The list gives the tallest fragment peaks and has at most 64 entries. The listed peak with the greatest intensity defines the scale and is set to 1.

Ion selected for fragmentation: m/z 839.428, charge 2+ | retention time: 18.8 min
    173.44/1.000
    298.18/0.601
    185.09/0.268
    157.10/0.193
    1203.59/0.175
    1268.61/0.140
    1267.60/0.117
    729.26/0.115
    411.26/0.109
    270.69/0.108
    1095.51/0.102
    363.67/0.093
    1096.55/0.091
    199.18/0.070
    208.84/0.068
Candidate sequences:
1. SPIIATTNNEKTM(+15.99)NK | 0.90
Mods: oxidation on M13
Elemental formula: C69H120N20O26S
Calculated monoisotopic mass: 1676.8403 Da
Backbone bonds with an ion: 4 of 14
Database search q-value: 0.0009
Protein's organism: Clostridioides difficile
Observed mass: 1676.841 Da
Order not fixed by the main ion series: S1-P2, A5-T6, T7-K15
Interpreted peaks: 157.10: a2, 185.09: b2, 298.18: b3, 411.26: b4, 1095.51: y9, 1267.60: y11, 1268.61: y11 13C

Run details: Biological source: Clostridioides difficile 630. Experimental condition: strain: 630; material: cell lysate; extract: RNA-bait pull-down eluate (streptavidin beads). Proteins were cut into peptides with trypsin. Mass spectrometer: Orbitrap Fusion. Fragmentation method: HCD.